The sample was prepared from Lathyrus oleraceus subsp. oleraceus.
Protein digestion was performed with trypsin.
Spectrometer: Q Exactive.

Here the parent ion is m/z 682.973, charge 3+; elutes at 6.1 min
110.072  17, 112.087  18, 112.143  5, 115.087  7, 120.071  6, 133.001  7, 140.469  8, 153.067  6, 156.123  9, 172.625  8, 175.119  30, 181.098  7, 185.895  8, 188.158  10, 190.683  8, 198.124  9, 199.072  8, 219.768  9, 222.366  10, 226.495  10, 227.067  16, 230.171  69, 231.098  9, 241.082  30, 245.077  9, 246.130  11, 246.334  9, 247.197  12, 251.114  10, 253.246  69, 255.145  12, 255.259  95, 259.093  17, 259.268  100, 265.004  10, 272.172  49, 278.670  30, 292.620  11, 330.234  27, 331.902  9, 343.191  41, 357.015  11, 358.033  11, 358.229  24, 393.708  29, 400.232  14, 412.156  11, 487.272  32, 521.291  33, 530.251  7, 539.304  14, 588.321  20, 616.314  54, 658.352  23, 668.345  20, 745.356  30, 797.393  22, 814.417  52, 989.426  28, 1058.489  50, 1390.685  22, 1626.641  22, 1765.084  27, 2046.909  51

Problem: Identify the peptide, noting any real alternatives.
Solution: [TMT6plex]-QEEEEDEDEERQPR
Assignment confidence: 99%

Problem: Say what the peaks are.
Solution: 112.087 -> imm R-NH3, 175.119 -> y1, 230.171 -> cleaved tag, 255.145 -> y2-NH3, 272.172 -> y2, 278.670 -> y4 2+, 330.234 -> a1, 343.191 -> y5 2+, 358.229 -> b1, 400.232 -> y3, 487.272 -> b2, 539.304 -> y4-NH3, 588.321 -> a3, 616.314 -> b3, 668.345 -> y5-NH3, 745.356 -> b4, 797.393 -> y6-NH3, 814.417 -> y6, 989.426 -> b6, 1058.489 -> y8, 2046.909 -> precursor